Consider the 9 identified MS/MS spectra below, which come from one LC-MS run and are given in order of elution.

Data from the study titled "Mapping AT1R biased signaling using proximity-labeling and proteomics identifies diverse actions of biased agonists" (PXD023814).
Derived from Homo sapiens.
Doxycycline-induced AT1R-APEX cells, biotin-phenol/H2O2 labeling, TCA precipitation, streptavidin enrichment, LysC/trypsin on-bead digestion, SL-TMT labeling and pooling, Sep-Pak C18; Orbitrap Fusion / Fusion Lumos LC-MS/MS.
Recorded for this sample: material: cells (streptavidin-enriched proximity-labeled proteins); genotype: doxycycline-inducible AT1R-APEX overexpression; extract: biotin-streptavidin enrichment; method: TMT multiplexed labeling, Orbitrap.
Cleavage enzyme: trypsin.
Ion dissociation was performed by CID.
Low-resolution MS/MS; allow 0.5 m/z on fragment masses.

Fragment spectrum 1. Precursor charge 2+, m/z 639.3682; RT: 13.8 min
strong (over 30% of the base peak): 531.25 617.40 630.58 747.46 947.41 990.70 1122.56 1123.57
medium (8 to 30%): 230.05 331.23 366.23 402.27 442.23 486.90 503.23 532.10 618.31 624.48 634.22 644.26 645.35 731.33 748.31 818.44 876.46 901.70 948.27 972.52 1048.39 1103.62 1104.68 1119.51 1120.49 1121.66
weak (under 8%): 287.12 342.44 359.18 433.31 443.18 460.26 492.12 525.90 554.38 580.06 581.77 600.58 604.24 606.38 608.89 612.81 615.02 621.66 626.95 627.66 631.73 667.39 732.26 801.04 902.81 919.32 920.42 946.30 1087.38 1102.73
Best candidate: (tmt)-TAEISSTALR
Probability correct: 99%
Chemical formula: C51[13C]4H97N14[15N]O19
Calculated mass: 1276.7190 Da
Error: +2.2 ppm
Share of listed intensity explained: 54%
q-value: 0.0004
Protein: Inositol hexakisphosphate and diphosphoinositol-pentakisphosphate kinase 2 (PPIP5K2, O43314)
Protein positions: 1161-1170
Interpreted peaks:
m/z 331.23: b1+
m/z 359.18: y3+
m/z 402.27: b2+
m/z 442.23: y4-H2O+
m/z 460.26: y4+
m/z 503.23: a3+
m/z 531.25: b3+
m/z 532.10: b3+ iso1
m/z 630.58: p-H2O++
m/z 634.22: y6+
m/z 644.26: b4+
m/z 731.33: b5+
m/z 732.26: b5+ iso1
m/z 747.46: y7+
m/z 748.31: y7+ iso1
m/z 818.44: b6+
m/z 876.46: y8+
m/z 919.32: b7+
m/z 947.41: y9+
m/z 948.27: y9+ iso1
m/z 972.52: b8-H2O+
m/z 990.70: b8+
m/z 1103.62: b9+
m/z 1104.68: b9+ iso1

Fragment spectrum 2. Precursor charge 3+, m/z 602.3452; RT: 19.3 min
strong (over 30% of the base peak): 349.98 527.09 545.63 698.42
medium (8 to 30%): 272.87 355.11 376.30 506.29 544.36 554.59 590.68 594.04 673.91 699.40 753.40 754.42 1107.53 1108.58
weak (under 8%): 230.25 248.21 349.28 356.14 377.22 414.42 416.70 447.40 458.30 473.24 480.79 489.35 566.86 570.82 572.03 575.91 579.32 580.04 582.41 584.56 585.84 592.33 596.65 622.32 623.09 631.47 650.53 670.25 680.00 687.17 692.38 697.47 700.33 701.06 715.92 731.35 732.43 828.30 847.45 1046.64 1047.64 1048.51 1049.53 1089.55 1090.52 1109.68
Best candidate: (tmt)-VEPPTPQEPGPAK(tmt)
Probability correct: 99%
Chemical formula: C76[13C]8H135N17[15N]2O24
Calculated mass: 1804.0136 Da
Error: +0.1 ppm
Share of listed intensity explained: 61%
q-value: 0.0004
Protein: Myosin phosphatase Rho-interacting protein (MPRIP, Q6WCQ1)
Protein positions: 162-174
Interpreted peaks:
m/z 272.87: y3++
m/z 349.98: y5++
m/z 376.30: y1+
m/z 377.22: y1+ iso1
m/z 414.42: y6++
m/z 447.40: y2+
m/z 458.30: b2+
m/z 527.09: y8++
m/z 544.36: y3+
m/z 545.63: b8-H2O++
m/z 554.59: b8++
m/z 594.04: b9-H2O++
m/z 631.47: b10++
m/z 680.00: b11++
m/z 698.42: y5+
m/z 753.40: b5+
m/z 754.42: b5+ iso1
m/z 1089.55: b8-H2O+
m/z 1107.53: b8+

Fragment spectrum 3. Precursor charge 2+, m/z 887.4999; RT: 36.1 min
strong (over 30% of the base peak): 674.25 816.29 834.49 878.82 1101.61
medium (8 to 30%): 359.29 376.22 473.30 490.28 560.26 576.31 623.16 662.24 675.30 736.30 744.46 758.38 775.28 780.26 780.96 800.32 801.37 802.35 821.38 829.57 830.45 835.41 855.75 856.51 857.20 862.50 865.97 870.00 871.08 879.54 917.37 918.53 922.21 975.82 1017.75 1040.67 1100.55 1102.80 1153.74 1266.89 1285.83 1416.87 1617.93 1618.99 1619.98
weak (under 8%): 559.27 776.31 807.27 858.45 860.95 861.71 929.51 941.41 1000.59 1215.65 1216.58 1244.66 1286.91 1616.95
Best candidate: (tmt)-ESLDTAAVVQVGISR
Probability correct: 90%
Chemical formula: C73[13C]4H133N20[15N]O26
Calculated mass: 1772.9835 Da
Error: +1.0 ppm
Share of listed intensity explained: 14%
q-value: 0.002
Protein: E3 ubiquitin-protein ligase RBBP6 (RBBP6, Q7Z6E9)
Protein positions: 1675-1689
Interpreted peaks:
m/z 359.29: b1+
m/z 559.27: b3+
m/z 674.25: b4+
m/z 758.38: y7+
m/z 775.28: b5+
m/z 878.82: p-H2O++
m/z 917.37: b7+
m/z 1100.55: y11+

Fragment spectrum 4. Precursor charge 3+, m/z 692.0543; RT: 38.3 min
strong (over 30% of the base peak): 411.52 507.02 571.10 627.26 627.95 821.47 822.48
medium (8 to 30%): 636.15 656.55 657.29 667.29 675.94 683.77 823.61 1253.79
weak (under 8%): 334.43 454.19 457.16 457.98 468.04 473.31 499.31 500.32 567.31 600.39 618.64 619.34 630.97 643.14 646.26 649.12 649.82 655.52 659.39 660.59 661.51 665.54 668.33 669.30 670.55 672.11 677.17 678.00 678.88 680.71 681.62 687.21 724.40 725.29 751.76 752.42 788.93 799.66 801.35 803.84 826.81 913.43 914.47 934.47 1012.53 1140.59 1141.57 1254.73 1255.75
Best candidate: (tmt)-VETQPEVQLPGPAPNLR
Probability correct: 99%
Chemical formula: C89[13C]4H153N24[15N]O28
Calculated mass: 2073.1421 Da
Error: -0.5 ppm
Share of listed intensity explained: 58%
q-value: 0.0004
Protein: Neogenin (NEO1, Q92859)
Protein positions: 530-546
Interpreted peaks:
m/z 411.52: y8++
m/z 499.31: y4+
m/z 500.32: y4+ iso1
m/z 507.02: b7++
m/z 571.10: b8++
m/z 627.26: b9++
m/z 667.29: y6+
m/z 668.33: y6+ iso1
m/z 675.94: b10++
m/z 724.40: y7+
m/z 725.29: y7+ iso1
m/z 821.47: y8+
m/z 822.48: y8+ iso1
m/z 913.43: b6+
m/z 914.47: b6+ iso1
m/z 934.47: y9+
m/z 1012.53: b7+
m/z 1140.59: b8+
m/z 1253.79: b9+
m/z 1254.73: b9+ iso1

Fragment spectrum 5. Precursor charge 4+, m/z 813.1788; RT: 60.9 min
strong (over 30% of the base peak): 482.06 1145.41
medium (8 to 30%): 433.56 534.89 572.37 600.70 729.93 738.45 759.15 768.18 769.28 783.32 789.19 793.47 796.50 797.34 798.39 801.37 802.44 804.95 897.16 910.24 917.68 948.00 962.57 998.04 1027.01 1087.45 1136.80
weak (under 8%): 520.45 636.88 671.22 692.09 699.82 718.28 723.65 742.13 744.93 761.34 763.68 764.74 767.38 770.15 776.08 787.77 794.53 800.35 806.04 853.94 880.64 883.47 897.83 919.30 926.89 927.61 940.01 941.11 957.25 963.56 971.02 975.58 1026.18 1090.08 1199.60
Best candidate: (tmt)-QSVNVESILGNSC(cam)DPEEEAPPPVPVK(tmt)
Probability correct: 90%
Chemical formula: C135[13C]8H231N33[15N]2O48S
Calculated mass: 3248.6641 Da
Error: +6.8 ppm
Share of listed intensity explained: 23%
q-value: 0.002
Protein: Phosphoprotein associated with glycosphingolipid-enriched microdomains 1 (PAG1, Q9NWQ8)
Protein positions: 238-263
Interpreted peaks:
m/z 433.56: y6++
m/z 482.06: y7++
m/z 572.37: y3+
m/z 897.16: y14++
m/z 962.57: y7+
m/z 963.56: y7+ iso1
m/z 1026.18: y17++
m/z 1199.60: b9+

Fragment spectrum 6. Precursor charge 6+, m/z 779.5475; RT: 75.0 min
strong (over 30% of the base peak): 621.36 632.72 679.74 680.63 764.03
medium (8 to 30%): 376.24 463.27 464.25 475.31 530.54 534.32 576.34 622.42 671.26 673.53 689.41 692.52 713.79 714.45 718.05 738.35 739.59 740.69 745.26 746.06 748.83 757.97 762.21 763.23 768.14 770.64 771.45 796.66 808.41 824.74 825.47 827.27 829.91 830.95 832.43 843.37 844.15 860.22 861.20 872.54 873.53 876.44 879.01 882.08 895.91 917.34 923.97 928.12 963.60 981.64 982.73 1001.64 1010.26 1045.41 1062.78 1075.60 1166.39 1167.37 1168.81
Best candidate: (tmt)-AFDEDEDDPYVPMRPGVATPLVSSSDYMPMAPQNVSASK(tmt)
Probability correct: 90%
Chemical formula: C198[13C]8H317N47[15N]2O68S3
Calculated mass: 4671.2225 Da
Error: +4.0 ppm
Share of listed intensity explained: 24%
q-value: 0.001
Protein: Insulin receptor substrate 4 (IRS4, O14654)
Protein positions: 691-729
Interpreted peaks:
m/z 376.24: y1+
m/z 463.27: y2+
m/z 464.25: y2+ iso1
m/z 534.32: y3+
m/z 621.36: y4+
m/z 622.42: y4+ iso1
m/z 632.72: b9++
m/z 679.74: y11++
m/z 1166.39: b8+
m/z 1167.37: b8+ iso1

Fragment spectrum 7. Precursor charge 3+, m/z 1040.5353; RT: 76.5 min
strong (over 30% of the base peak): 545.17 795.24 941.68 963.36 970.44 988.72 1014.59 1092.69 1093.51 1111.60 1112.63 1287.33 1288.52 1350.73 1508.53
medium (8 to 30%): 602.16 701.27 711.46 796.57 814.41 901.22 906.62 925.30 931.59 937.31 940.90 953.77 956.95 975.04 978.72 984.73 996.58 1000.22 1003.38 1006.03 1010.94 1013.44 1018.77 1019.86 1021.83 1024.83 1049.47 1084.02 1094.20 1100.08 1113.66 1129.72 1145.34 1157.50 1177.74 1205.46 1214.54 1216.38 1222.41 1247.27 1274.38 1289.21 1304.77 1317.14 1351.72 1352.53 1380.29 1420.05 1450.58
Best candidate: (tmt)-SYVSEPELATLSGDMAQPSLGLVGPESR
Probability correct: 90%
Chemical formula: C132[13C]4H220N33[15N]O47S
Calculated mass: 3118.5695 Da
Error: +4.7 ppm
Share of listed intensity explained: 26%
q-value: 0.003
Protein: Pleckstrin homology domain-containing family A member 7 (PLEKHA7, Q6IQ23)
Protein positions: 983-1010
Interpreted peaks:
m/z 545.17: y5+
m/z 795.24: b5+
m/z 814.41: y8+
m/z 940.90: b16++
m/z 1014.59: y10+
m/z 1111.60: y11+
m/z 1112.63: y11+ iso1
m/z 1205.46: b9+
m/z 1288.52: b23++
m/z 1317.14: b24++

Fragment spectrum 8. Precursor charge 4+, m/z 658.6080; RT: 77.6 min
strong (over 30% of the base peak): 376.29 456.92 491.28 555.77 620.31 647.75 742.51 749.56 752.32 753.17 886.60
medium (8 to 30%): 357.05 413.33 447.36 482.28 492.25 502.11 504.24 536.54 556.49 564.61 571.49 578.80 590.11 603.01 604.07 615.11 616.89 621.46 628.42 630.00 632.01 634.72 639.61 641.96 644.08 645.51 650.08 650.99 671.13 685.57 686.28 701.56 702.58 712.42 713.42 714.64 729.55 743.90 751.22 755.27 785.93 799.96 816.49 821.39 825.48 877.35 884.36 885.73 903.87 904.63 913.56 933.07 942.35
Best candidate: (tmt)-IIANALSSEPAC(cam)LAEIEEDK(tmt)
Probability correct: 90%
Chemical formula: C108[13C]8H193N25[15N]2O39S
Calculated mass: 2630.3879 Da
Error: +5.7 ppm
Share of listed intensity explained: 30%
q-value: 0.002
Protein: DNA-dependent protein kinase catalytic subunit (PRKDC, P78527)
Protein positions: 3336-3355
Interpreted peaks:
m/z 376.29: y1+
m/z 491.28: y2+
m/z 492.25: y2+ iso1
m/z 620.31: y3+
m/z 621.46: y3+ iso1
m/z 712.42: b5+
m/z 749.56: y4+
m/z 752.32: y11++
m/z 825.48: b6+
m/z 885.73: b15++
m/z 903.87: y14++

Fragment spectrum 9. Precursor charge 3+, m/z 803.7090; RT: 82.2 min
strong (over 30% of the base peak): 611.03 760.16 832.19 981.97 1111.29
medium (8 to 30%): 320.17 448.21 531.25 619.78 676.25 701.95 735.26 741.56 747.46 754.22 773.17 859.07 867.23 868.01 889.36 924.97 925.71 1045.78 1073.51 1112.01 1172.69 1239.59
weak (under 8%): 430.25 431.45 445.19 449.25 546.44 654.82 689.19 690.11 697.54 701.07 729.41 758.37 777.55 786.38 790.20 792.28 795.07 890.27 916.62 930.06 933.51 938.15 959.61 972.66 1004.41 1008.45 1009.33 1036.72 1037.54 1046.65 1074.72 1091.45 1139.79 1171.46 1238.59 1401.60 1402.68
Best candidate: (tmt)-ETASGDVDSFYNFADIQMGI
Probability correct: 90%
Chemical formula: C103[13C]4H158N23[15N]O37S
Calculated mass: 2408.1045 Da
Error: +0.3 ppm
Share of listed intensity explained: 48%
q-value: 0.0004
Protein: Protein XRP2 (RP2, O75695)
Protein positions: 331-350
Interpreted peaks:
m/z 320.17: y3+
m/z 430.25: y4-H2O+
m/z 448.21: y4+
m/z 449.25: y4+ iso1
m/z 531.25: b3+
m/z 611.03: b10-H2O++
m/z 619.78: b10++
m/z 676.25: y6+
m/z 729.41: y7-H2O+
m/z 747.46: y7+
m/z 758.37: b12++
m/z 790.20: b6+
m/z 832.19: b13++
m/z 867.23: b14++
m/z 889.36: b7+
m/z 890.27: b7+ iso1
m/z 924.97: b15++
m/z 1004.41: b8+
m/z 1008.45: y9+
m/z 1009.33: y9+ iso1
m/z 1045.78: b17++
m/z 1073.51: b9-H2O+
m/z 1091.45: b9+
m/z 1111.29: b18++
m/z 1171.46: y10+
m/z 1238.59: b10+
m/z 1401.60: b11+
m/z 1402.68: b11+ iso1